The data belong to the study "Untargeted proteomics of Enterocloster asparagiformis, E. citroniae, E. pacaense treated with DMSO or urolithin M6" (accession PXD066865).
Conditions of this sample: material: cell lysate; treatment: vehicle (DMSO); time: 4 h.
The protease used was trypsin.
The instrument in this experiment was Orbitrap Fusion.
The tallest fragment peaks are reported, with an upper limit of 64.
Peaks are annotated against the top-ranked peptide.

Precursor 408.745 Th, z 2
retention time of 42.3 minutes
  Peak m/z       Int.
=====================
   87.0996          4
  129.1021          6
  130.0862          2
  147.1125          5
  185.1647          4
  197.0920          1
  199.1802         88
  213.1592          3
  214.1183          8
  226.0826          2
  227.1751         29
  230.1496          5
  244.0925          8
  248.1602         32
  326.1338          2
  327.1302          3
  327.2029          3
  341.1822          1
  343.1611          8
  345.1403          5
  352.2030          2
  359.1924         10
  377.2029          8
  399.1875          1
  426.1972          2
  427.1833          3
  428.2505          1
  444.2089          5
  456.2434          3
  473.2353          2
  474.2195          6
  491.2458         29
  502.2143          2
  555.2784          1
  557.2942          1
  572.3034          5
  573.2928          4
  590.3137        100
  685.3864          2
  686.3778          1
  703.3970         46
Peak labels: 147.11 -> y1 +K | 248.16 -> y2 +T | 377.20 -> y3 +E | 491.25 -> y4 +N | 590.31 -> y5 +V | 703.40 -> y6 +L | 352.20 -> y6++ | 227.18 -> b2 +IL | 129.10 -> y1-H2O | 130.09 -> y1-NH3 | 230.15 -> y2-H2O | 359.19 -> y3-H2O | 473.24 -> y4-H2O | 474.22 -> y4-NH3 | 572.30 -> y5-H2O | 573.29 -> y5-NH3 | 685.39 -> y6-H2O | 686.38 -> y6-NH3 | 199.18 -> a2 | 185.16 -> internal LV-CO | 213.16 -> internal LV | 214.12 -> internal VN | 226.08 -> internal NE-H2O | 244.09 -> internal NE | 327.13 -> internal NET-H2O | 327.20 -> internal LVN | 343.16 -> internal VNE | 345.14 -> internal NET | 444.21 -> internal VNET | 456.24 -> internal LVNE
Hits:
1. ILVNETK: 0.99
Mods: none
Molecular formula: C36H65N9O12
Matched intensity: 96%
Bond coverage: 6 of 6
Observed mass: 815.475 Da
Residues the ladder does not order: none